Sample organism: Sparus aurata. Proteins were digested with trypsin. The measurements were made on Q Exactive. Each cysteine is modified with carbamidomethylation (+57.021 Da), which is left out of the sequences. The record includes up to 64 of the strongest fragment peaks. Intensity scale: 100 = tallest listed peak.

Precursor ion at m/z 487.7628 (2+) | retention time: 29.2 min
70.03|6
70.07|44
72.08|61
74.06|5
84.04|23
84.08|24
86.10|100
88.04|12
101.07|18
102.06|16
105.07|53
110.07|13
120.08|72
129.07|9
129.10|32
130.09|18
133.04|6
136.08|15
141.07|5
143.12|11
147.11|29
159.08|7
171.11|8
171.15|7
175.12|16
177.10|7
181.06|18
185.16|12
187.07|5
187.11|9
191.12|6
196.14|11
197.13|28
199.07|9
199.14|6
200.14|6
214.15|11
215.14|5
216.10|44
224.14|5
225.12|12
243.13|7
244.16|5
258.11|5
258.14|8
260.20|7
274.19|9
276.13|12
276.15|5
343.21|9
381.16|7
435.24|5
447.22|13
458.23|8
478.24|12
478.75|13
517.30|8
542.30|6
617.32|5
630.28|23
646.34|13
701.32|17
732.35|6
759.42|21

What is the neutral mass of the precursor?
Take the m/z, subtract 1.00728, multiply what remains by 2, and you get 973.511 Da.

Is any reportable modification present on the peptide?
No, none to report.

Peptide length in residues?
8 residues.

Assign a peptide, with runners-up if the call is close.
SQLEEQLK
Certainty: near certain

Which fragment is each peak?
86.10 is immonium L/I; 216.10 is b2+; 129.10 is y1-H2O+; 147.11 is y1+; 84.08 is immonium K-NH3; 84.04 is immonium E-H2O; 759.42 is y6+; 101.07 is immonium Q; 130.09 is y1-NH3+; 102.06 is immonium E; 646.34 is y5+; 199.07 is b2-NH3+; 517.30 is y4+; 260.20 is y2+; 435.24 is y7-H2O++

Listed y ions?
y1, y2, y4, y5 and y6.

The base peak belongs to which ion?
Identity of m/z 86.10: immonium L/I - the immonium ion of leucine or isoleucine.

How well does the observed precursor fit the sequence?
The calculated m/z equals 487.7613; accordingly, the error equals +3.1 ppm.

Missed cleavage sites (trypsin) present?
Zero.